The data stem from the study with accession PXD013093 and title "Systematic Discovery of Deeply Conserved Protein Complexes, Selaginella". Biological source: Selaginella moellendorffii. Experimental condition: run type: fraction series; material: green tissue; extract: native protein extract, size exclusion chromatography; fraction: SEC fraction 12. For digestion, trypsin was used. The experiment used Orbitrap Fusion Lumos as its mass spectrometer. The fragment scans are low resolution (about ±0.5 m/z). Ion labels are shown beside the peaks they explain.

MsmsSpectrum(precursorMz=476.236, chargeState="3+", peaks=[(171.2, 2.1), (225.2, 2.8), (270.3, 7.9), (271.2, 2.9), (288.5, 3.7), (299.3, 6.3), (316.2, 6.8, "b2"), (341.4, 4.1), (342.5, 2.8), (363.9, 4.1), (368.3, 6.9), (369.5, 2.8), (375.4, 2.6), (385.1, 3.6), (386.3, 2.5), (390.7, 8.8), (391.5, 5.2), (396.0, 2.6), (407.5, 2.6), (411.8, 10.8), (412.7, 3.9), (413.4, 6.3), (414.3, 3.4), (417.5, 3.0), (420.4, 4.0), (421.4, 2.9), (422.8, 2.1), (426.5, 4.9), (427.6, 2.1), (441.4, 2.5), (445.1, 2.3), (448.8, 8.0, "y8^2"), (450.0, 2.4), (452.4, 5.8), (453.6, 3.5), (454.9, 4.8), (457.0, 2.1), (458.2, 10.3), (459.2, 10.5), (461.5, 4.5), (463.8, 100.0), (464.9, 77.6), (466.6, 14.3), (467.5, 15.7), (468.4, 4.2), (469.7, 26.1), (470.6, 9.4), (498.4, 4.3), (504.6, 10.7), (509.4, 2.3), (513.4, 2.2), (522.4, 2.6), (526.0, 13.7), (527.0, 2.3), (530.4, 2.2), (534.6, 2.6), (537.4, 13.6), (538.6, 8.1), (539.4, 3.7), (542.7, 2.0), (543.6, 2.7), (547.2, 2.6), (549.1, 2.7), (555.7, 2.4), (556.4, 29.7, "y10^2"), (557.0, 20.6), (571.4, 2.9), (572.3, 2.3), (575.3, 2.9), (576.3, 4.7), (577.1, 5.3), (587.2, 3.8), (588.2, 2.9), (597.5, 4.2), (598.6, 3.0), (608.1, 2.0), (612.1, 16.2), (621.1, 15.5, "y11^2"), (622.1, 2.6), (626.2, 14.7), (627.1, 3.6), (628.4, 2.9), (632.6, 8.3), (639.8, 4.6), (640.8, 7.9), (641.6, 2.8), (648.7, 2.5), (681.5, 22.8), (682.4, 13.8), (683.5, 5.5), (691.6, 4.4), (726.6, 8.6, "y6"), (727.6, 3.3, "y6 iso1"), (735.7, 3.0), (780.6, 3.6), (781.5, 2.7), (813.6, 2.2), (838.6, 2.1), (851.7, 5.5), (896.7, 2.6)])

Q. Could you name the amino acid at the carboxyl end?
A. K (lysine).

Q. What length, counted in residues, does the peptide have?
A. Peptide length = 12 residues.

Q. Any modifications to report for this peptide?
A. Negative.

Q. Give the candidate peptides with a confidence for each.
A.
- WESQGIEVHVDK	high

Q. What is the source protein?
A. SLH domain-containing protein (SELMODRAFT_63515, D8R7P8), residues 364 to 375.

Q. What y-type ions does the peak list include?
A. y6, y8, y10 and y11.

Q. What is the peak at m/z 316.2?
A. The peak at m/z 316.2 is b2: the first 2 residues (WE), charge 1+.

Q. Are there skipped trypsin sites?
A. Missed cleavages: none.